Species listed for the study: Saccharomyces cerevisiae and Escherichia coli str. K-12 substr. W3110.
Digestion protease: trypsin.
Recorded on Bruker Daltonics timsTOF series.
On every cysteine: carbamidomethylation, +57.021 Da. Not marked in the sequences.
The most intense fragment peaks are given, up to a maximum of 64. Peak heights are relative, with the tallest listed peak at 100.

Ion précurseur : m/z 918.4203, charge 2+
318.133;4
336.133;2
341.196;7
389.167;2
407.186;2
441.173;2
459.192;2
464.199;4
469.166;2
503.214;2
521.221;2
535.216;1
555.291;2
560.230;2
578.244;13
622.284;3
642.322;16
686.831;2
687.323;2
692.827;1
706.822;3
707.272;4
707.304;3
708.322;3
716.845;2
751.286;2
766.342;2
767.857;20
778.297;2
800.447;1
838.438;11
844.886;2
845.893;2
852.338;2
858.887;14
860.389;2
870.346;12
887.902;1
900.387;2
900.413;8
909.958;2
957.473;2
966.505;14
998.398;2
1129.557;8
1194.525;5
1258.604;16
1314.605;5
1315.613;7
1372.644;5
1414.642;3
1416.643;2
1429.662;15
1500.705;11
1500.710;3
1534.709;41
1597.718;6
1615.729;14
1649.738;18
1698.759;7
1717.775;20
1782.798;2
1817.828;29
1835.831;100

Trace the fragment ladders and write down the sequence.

A precursor at m/z 918.4203 with charge 2+ means a neutral mass of 1834.826 Da.

The y ions, taken from the C-terminus, build up from water plus a proton (19.018):
y? 464.199: +445.181 = a gap, not read here
y? 521.221: +57.022 = G
y? 578.244: +57.023 = G
y? 707.272: +129.028 = E
y? 870.346: +163.074 = Y
y? 998.398: +128.052 = Q
y? 1194.525: +196.127 = a gap, perhaps P + V
y? 1534.709: +340.184 = a gap, not read here
y? 1649.738: +115.029 = D
Whole peptide (MH+) minus the last y ion: 186.10 = a gap, perhaps W, or S + V

b series, N-terminal residue first, counted from a proton (1.007):
b? 642.322: +641.315 = a gap, not read here
b? 838.438: +196.116 = a gap, perhaps P + V
b? 966.505: +128.067 = Q
b? 1129.557: +163.052 = Y
b? 1258.604: +129.047 = E
b? 1315.613: +57.009 = G
b? 1372.644: +57.031 = G
b? 1429.662: +57.018 = G
b? 1500.710: +71.048 = A
b? 1615.729: +115.019 = D
Mass difference, last b ion to MH+ minus H2O: 202.09 = a gap, perhaps A + M, or T + T

That gives [186.10 Da]D[340.184 Da][196.116 Da]QYEGGGAD[202.09 Da]; these steps do not settle the rest.

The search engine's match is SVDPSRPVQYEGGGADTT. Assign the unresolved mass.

186.10 Da is SV, whose residues add up to 186.100.
340.184 Da is PSR, whose residues add up to 340.186.
196.116 Da is PV, whose residues add up to 196.121.
202.09 Da is TT, whose residues add up to 202.095.
The whole peptide comes to 1834.833 Da, against 1834.826 measured.

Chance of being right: 99%
Assignments: 318.133 (y3-H2O) | 389.167 (y4-H2O) | 464.199 (y5) | 503.214 (y6-H2O) | 521.221 (y6) | 560.230 (y7-H2O) | 578.244 (y7) | 642.322 (b6) | 686.831 (b13(2+)) | 706.822 (b14-NH3(2+)) | 707.272 (y8) | 767.857 (y15(2+)) | 838.438 (b8) | 852.338 (y9-H2O) | 858.887 (b17(2+)) | 870.346 (y9) | 966.505 (b9) | 998.398 (y10) | 1129.557 (b10) | 1194.525 (y12) | 1258.604 (b11) | 1315.613 (b12) | 1372.644 (b13) | 1429.662 (b14) | 1500.710 (b15) | 1534.709 (y15) | 1597.718 (b16-H2O) | 1615.729 (b16) | 1649.738 (y16) | 1698.759 (b17-H2O) | 1835.831 (prec)